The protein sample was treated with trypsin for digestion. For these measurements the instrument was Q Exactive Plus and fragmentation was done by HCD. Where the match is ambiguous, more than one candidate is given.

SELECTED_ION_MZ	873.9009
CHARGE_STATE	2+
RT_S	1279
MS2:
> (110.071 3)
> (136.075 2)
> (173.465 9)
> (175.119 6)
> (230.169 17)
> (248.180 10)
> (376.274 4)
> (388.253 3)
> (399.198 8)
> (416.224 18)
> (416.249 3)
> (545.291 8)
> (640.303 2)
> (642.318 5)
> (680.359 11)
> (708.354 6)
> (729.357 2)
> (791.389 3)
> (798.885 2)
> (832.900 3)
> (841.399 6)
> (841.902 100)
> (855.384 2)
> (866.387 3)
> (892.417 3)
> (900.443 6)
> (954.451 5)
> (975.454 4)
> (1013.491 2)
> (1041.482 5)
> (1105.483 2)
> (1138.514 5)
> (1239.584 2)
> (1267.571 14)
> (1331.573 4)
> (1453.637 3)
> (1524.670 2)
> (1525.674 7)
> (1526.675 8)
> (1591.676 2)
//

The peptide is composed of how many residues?
12 residues long.

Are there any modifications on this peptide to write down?
Yes, it is modified: a TMT 6/10/11-plex tag on the N-terminus and oxidation on M4.

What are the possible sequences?
#1 (+229.16)-WEYM(+15.99)YSPEPGSR, confident, 99%

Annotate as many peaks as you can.
841.902 precursor-CH4SO²⁺; 416.224 y4; 230.169 cleaved tag; 1267.571 b8-CH4SO; 680.359 a3; 399.198 y4-NH3; 545.291 b2; 175.119 y1; 708.354 b3; 642.318 y6; 1138.514 y10-CH4SO; 954.451 b5-CH4SO; 1041.482 b6-CH4SO; 1331.573 b8; 975.454 y9-CH4SO; 416.249 b1; 892.417 y8; 388.253 a1; 791.389 b4-CH4SO; 136.075 imm Y; 729.357 y7; 1105.483 b6; 855.384 b4